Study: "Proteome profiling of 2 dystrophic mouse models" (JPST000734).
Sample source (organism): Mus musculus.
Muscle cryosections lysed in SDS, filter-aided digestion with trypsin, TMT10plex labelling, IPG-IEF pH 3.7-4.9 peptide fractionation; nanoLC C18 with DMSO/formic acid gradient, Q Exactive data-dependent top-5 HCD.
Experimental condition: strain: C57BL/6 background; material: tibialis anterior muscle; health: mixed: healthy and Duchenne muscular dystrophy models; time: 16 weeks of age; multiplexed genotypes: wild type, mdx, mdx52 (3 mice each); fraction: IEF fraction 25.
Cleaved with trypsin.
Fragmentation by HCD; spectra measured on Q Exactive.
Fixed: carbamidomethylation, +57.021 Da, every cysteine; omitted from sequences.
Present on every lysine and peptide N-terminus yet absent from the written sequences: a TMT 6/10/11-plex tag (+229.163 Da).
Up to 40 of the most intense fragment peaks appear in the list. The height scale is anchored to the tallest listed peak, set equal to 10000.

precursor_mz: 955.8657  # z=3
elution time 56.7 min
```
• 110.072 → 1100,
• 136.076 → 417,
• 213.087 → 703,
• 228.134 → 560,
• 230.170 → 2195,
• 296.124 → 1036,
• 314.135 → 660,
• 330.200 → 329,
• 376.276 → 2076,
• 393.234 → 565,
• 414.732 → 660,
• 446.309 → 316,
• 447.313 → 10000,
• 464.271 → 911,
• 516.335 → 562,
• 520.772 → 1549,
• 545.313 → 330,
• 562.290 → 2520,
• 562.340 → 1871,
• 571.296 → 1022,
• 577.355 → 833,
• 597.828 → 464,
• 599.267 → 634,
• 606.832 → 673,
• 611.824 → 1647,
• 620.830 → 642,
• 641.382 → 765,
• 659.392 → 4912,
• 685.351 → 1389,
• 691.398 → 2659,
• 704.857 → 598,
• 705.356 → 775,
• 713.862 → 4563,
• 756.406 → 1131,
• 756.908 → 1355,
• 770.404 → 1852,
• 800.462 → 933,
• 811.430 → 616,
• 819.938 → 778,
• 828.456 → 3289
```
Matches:
* YALNHPDTVEGLVLINIDPN[Deamidated]AK [near certain]
Theoretical neutral mass: 2864.5690 Da
Share of listed intensity explained: 94%
Bonds covered: 16 of 21
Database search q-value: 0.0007
Neutral mass: 2864.575 Da
Order not shown by the fragments: P6-D7, L14-D18
Ions assigned: y2+ = 447.313, y4+ = 659.392, b11++ = 713.862, b5+ = 828.456, b4+ = 691.398, b8-H2O++ = 562.290, cleaved tag = 230.170, y1+ = 376.276, y3+ = 562.340, b12++ = 770.404, b9-H2O++ = 611.824, b7++ = 520.772, b10++ = 685.351, y5-H2O+ = 756.406, imm H = 110.072, PDT-H2O internal = 296.124, b8++ = 571.296, a5+ = 800.462, b2+ = 464.271, b3+ = 577.355, b13++ = 819.938, b11-H2O++ 13C = 705.356, y4-H2O+ = 641.382, PD internal = 213.087, PDT internal = 314.135, b5++ = 414.732, b9++ = 620.830, PDTVEG internal = 599.267, b5-NH3+ = 811.430, b11-H2O++ = 704.857, b1+ = 393.234, LN internal = 228.134, imm Y = 136.076, y3-NH3+ = 545.313, y4++ = 330.200